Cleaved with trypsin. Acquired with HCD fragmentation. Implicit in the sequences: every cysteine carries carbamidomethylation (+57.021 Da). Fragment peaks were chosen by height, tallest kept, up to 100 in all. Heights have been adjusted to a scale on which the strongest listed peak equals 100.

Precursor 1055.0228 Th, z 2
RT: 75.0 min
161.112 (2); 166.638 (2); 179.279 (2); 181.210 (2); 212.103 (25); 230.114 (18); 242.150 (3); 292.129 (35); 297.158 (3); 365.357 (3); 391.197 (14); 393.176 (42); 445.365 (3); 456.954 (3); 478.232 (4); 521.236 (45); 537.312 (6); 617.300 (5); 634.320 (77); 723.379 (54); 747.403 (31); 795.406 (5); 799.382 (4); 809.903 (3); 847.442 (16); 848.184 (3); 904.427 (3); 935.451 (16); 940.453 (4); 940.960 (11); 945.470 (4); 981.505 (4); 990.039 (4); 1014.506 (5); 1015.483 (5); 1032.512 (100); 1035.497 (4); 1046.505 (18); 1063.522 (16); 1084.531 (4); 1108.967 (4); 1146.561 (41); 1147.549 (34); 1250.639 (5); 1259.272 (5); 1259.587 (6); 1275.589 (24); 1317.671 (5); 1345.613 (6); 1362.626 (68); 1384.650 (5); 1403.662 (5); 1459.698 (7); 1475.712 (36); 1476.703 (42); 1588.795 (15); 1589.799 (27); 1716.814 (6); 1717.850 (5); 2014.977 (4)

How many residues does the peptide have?
Peptide length = 18 residues.

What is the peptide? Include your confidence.
[Carbamyl]-SVYQLLSENPPDGERFSK - near certain, 99%

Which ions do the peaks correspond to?
y4 537.312, y6 723.379, y8 935.451, y9 1032.512, y10 1146.561, y11 1275.589, y12 1362.626, y13 1475.712, y14 1588.795, y16(2+) 940.453, b2 230.114, b3 393.176, b4 521.236, b5 634.320, b6 747.403, y9-H2O 1014.506, y9-NH3 1015.483, y12-NH3 1345.613, b2-H2O 212.103, b5-NH3 617.300, b8-H2O 945.470, precursor-NH3(2+) 1046.505, int QL 242.150, int YQ 292.129, int VYQ 391.197, y13 13C 1476.703, y14 13C 1589.799